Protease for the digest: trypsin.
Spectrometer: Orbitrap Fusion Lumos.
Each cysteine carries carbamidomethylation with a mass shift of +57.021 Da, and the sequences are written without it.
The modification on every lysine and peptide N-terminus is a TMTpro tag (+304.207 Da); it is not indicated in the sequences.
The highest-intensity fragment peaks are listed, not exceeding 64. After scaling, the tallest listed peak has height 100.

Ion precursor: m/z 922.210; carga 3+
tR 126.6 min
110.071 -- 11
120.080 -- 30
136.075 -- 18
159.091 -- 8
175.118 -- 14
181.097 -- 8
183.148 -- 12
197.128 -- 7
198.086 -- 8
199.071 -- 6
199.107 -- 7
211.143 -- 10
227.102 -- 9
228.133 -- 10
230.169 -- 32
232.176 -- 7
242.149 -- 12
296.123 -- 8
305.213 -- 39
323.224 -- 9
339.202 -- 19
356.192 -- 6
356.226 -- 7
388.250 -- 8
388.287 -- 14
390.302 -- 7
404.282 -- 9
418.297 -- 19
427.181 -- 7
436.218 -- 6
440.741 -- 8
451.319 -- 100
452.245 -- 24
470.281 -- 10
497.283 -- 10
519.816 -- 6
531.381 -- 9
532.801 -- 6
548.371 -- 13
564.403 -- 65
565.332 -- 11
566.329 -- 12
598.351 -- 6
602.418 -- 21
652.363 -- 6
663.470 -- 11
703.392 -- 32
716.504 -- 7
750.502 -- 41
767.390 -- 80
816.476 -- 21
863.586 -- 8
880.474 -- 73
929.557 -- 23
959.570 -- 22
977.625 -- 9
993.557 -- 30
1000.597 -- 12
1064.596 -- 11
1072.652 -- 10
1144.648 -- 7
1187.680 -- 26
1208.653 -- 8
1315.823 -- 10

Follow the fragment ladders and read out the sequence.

The precursor at m/z 922.210 with charge 3+ has a neutral mass of 2763.608 Da.

The y series is read from the C-terminus and starts from water plus a proton (19.018):
y1 451.319: +432.301 = K(+304.21)
y2 564.403: +113.084 = L/I
y3 663.470: +99.067 = V
y4 750.502: +87.032 = S
y5 863.586: +113.084 = L/I
y6 977.625: +114.039 = N
y? 1315.823: +338.198 = a gap that this step does not resolve
Last y ion to MH+: 1448.79 = a gap that this step does not resolve

b series (read from the N-terminus; start 1.007, a proton):
b1 452.245: +451.238 = M(+15.99) with the terminal +304.21
b2 565.332: +113.087 = L/I
b3 652.363: +87.031 = S
b4 767.390: +115.027 = D
b5 880.474: +113.084 = L/I
b6 993.557: +113.083 = L/I
b7 1064.596: +71.039 = A
b9 1208.653: +144.057 = a gap that may be G + S (this step gives no order)

From b 1208.653, y 1315.823 and the neutral mass: 241.15 = a gap that may be L/I + Q (this step gives no order)

Reading, N- to C-terminus: M[+15.9949]LSDLLA[144.057][241.15][338.198]NLSVLK (unresolved stretches are given as masses). Leu and Ile weigh the same, so both are written L.

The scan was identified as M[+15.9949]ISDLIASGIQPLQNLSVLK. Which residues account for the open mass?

144.057 = SG (calculated 144.053)
241.15 = IQ (calculated 241.143)
338.198 = PLQ (calculated 338.195)
The peptide's calculated mass is 2763.607 Da.

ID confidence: very strong, 99%
Ions assigned: [(451.319, "y1"), (564.403, "y2"), (663.470, "y3"), (750.502, "y4"), (863.586, "y5"), (977.625, "y6"), (1315.823, "y9"), (452.245, "b1"), (565.332, "b2"), (652.363, "b3"), (767.390, "b4"), (880.474, "b5"), (993.557, "b6"), (1064.596, "b7"), (1208.653, "b9"), (703.392, "b4-CH4SO"), (816.476, "b5-CH4SO"), (929.557, "b6-CH4SO"), (1000.597, "b7-CH4SO"), (1144.648, "b9-CH4SO"), (183.148, "internal PL-CO"), (211.143, "internal PL"), (228.133, "internal NL"), (242.149, "internal IQ"), (339.202, "internal IQP"), (356.192, "internal LQN"), (566.329, "internal PLQNL"), (305.213, "whole tag")]
Probable co-eluting peptide: LLAIEDIDPTLVYIQYM[+15.9949]K/3 at m/z 921.52, with b2 531.381, y2 598.351, b3 602.418, b6 959.570, b7 1072.652, b8 1187.680